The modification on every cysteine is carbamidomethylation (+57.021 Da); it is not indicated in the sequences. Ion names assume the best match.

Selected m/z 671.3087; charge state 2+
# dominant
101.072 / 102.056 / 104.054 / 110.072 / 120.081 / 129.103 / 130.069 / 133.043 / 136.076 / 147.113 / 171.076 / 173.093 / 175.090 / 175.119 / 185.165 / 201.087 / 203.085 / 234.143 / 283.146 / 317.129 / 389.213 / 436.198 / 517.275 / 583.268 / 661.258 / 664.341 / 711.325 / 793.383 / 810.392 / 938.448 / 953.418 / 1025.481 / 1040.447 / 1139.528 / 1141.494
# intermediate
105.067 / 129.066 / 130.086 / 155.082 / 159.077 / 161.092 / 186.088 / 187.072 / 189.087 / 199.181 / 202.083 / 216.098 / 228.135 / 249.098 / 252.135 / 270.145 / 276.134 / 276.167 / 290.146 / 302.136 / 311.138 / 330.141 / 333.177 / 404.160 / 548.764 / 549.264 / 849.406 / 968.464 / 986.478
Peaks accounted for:
| m/z | ion |
|---|---|
| 175.119 | y1 +R |
| 276.167 | y2 +T |
| 436.198 | y3 +C |
| 583.268 | y4 +F |
| 711.325 | y5 +Q |
| 810.392 | y6 +V |
| 938.448 | y7 +Q |
| 1025.481 | y8 +S |
| 1139.528 | y9 +N |
| 203.085 | b2 +MA |
| 317.129 | b3 +N |
| 404.160 | b4 +S |
| 175.090 | a2 |
| 186.088 | internal AN |
| 202.083 | internal NS |
| 216.098 | internal SQ |
| 228.135 | internal QV |
| 276.134 | internal QF |
| 330.141 | internal NSQ |
| 101.072 | imm Q |
| 104.054 | imm M |
| 120.081 | imm F |
| 133.043 | imm C(cam) |
Call: MANSQVQFCTR
Probability correct: 99%
Formula: C54H88N18O18S2
Calculated monoisotopic mass: 1340.5965 Da
Intensity explained: 48%
Cleavages seen: 9 of 10
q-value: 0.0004
Neutral mass: 1340.603 Da

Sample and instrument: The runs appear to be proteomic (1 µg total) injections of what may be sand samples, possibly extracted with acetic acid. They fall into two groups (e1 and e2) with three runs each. Proteins were cut into peptides with trypsin. The peptide ions were fragmented by HCD.